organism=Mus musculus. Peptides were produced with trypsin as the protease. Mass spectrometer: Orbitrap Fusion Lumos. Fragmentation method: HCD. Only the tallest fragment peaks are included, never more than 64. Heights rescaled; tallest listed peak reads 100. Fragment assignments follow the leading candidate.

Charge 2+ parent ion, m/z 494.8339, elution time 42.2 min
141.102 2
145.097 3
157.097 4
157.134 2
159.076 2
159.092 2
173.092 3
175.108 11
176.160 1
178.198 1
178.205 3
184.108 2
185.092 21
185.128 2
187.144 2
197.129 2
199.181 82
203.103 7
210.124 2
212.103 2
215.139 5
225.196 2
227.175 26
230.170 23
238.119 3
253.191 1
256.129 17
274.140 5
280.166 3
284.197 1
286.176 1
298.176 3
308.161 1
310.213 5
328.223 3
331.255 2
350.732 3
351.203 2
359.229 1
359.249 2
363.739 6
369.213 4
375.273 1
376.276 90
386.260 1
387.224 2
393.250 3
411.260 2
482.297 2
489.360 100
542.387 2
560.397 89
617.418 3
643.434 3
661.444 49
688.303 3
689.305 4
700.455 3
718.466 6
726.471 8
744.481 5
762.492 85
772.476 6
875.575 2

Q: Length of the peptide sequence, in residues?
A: The peptide has 7 residues.

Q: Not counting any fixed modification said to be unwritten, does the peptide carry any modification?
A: Yes. What should be reported: a TMT 6/10/11-plex tag on K7.

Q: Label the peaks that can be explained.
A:
| m/z | ion |
|---|---|
| 376.28 | y1 +K(+229.16) |
| 489.36 | y2 +L |
| 560.40 | y3 +A |
| 661.44 | y4 +T |
| 762.49 | y5 +T |
| 875.58 | y6 +I |
| 227.18 | b2 +LI |
| 328.22 | b3 +T |
| 359.25 | y1-NH3 |
| 542.39 | y3-H2O |
| 643.43 | y4-H2O |
| 744.48 | y5-H2O |
| 310.21 | b3-H2O |
| 411.26 | b4-H2O |
| 482.30 | b5-H2O |
| 199.18 | a2 |
| 145.10 | int(TA-CO) |
| 157.13 | int(AL-CO) |
| 173.09 | int(TA) |
| 175.11 | int(TT-CO) |
| 185.09 | int(TT-H2O) |
| 185.13 | int(AL) |
| 187.14 | int(IT-CO) |
| 197.13 | int(IT-H2O) |
| 203.10 | int(TT) |
| 215.14 | int(IT) |
| 256.13 | int(TTA-H2O) |
| 274.14 | int(TTA) |
| 286.18 | int(TAL) |
| 387.22 | int(ITTA) |
| 230.17 | cleaved tag |

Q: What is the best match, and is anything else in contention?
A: LITTALK(+229.16)
Confidence: 98%
Close rivals: none